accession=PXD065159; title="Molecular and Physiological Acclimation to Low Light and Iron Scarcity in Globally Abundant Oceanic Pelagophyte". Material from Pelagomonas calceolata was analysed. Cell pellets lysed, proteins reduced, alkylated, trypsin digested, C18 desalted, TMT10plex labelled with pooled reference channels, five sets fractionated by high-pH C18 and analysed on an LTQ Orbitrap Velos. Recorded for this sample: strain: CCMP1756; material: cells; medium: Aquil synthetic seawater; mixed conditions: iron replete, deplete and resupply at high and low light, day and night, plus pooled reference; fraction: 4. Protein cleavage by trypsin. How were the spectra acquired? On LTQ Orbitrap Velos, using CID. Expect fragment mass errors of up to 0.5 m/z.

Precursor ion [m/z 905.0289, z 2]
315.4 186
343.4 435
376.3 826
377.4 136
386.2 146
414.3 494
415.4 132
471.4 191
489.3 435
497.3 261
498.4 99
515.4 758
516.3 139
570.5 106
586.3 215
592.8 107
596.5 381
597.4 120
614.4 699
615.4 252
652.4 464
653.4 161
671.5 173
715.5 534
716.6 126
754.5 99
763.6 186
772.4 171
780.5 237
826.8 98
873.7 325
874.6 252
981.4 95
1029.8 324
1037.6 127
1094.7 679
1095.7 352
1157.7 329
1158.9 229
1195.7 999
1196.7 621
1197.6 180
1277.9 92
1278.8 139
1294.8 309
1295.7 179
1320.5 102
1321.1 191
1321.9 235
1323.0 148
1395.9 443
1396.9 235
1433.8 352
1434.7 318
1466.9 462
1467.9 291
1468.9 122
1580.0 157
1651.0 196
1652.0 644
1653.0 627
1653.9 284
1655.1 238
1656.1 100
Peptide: (+229.16)-LATVTGEQQYIK(+229.16) (99%)
Modified residues: a TMT 6/10/11-plex tag on the N-terminus and a TMT 6/10/11-plex tag on K12
Elemental formula: C76[13C]8H139N17[15N]2O24
Monoisotopic mass: 1808.0449 Da
Precursor error: -0.9 ppm
Bond coverage: 10 of 11
Protein match: Coronin (PECAL_1P07210, A0A8J2S457)
Protein positions: 29-40
Organism: Pelagomonas calceolata
Precursor neutral mass: 1808.043 Da
Peak annotations:
| m/z | ion |
|---|---|
| 315.4 | a(1)+ |
| 343.4 | b(1)+ |
| 376.3 | y(1)+ |
| 377.4 | y(1)+ isotope |
| 386.2 | a(2)+ |
| 414.3 | b(2)+ |
| 415.4 | b(2)+ isotope |
| 471.4 | y(2)-H2O+ |
| 489.3 | y(2)+ |
| 497.3 | b(3)-H2O+ |
| 498.4 | b(3)-H2O+ isotope |
| 515.4 | b(3)+ |
| 516.3 | b(3)+ isotope |
| 596.5 | b(4)-H2O+ |
| 597.4 | b(4)-H2O+ isotope |
| 614.4 | b(4)+ |
| 615.4 | b(4)+ isotope |
| 652.4 | y(3)+ |
| 653.4 | y(3)+ isotope |
| 715.5 | b(5)+ |
| 716.6 | b(5)+ isotope |
| 754.5 | b(6)-H2O+ |
| 763.6 | y(4)-NH3+ |
| 772.4 | b(6)+ |
| 780.5 | y(4)+ |
| 1029.8 | b(8)+ |
| 1037.6 | y(6)+ |
| 1094.7 | y(7)+ |
| 1095.7 | y(7)+ isotope |
| 1157.7 | b(9)+ |
| 1158.9 | b(9)+ isotope |
| 1195.7 | y(8)+ |
| 1196.7 | y(8)+ isotope |
| 1294.8 | y(9)+ |
| 1295.7 | y(9)+ isotope |
| 1395.9 | y(10)+ |
| 1396.9 | y(10)+ isotope |
| 1433.8 | b(11)+ |
| 1434.7 | b(11)+ isotope |
| 1466.9 | y(11)+ |
| 1467.9 | y(11)+ isotope |